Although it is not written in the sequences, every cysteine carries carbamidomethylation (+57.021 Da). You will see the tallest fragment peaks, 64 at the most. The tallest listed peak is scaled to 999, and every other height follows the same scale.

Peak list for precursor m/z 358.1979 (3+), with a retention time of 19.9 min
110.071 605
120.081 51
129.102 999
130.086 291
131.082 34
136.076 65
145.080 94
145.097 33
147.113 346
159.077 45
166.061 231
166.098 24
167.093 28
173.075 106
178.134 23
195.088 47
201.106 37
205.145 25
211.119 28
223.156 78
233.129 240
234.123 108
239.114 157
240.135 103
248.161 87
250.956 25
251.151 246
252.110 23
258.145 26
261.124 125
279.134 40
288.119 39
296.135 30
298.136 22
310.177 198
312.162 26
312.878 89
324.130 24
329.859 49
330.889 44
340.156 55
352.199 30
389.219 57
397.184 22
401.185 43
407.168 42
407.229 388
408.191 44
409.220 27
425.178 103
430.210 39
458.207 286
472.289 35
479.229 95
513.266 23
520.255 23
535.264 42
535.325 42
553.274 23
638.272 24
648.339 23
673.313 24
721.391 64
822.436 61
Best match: none found
Precursor neutral mass: 1071.572 Da

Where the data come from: The sample was prepared from Homo sapiens. Sample details: clinical group: histologically normal; time: adult; material: liver; extract: basic reversed-phase peptide fractionation; method: basic reversed-phase fractionation, LTQ Orbitrap Elite; fraction: 05. The digesting enzyme was trypsin. Note that fragmentation was by HCD.